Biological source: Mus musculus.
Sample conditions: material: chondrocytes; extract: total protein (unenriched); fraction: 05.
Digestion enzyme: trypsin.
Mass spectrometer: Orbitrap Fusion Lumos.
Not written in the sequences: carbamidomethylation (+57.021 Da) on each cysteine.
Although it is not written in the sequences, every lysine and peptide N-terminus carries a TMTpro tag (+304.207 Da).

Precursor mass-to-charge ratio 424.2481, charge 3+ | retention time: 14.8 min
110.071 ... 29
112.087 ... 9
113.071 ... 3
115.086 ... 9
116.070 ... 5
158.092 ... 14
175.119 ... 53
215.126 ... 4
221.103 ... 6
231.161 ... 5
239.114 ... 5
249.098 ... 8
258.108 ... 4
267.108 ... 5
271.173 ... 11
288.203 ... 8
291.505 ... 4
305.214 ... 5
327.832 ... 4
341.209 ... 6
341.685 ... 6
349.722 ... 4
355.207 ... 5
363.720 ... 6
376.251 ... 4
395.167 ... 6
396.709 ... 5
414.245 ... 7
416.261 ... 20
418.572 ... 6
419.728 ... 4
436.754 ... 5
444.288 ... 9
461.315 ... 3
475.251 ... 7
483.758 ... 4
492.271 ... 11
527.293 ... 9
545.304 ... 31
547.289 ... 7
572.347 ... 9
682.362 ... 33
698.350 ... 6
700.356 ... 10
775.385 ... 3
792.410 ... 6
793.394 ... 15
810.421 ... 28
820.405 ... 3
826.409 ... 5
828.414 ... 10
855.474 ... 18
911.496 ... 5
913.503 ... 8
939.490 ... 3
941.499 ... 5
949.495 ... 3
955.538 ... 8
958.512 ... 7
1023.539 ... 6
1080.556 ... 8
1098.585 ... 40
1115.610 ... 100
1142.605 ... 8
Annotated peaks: 175.119 (y1 +R); 288.203 (y2 +L); 416.261 (y3 +Q); 545.304 (y4 +E); 682.362 (y5 +H); 341.685 (y5^2); 810.421 (y6 +Q); 461.315 (b1 +R); 231.161 (b1^2); 363.720 (b3^2 +QH); 855.474 (b4 +E); 492.271 (b5^2 +Q); 158.092 (y1-17); 271.173 (y2-17); 527.293 (y4-18); 792.410 (y6-18); 793.394 (y6-17); 396.709 (y6-18^2); 572.347 (b2-17); 355.207 (b3-17^2); 419.728 (b4-17^2); 483.758 (b5-17^2); 418.572 (prec-17^3); 239.114 (int. HE-28); 249.098 (int. HE-18); 258.108 (int. EQ); 267.108 (int. HE); 395.167 (int. QHE); 110.071 (imm(H)); 112.087 (imm(R-17)); 305.214 (whole tag)
ID: RQHEQLR
Probability: 99%
PTMs: only the fixed ones | Precursor mass error: -0.1 ppm | Explained intensity: 54% | Bonds covered: 6 of 6 | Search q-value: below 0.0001 | Protein's organism: Mus musculus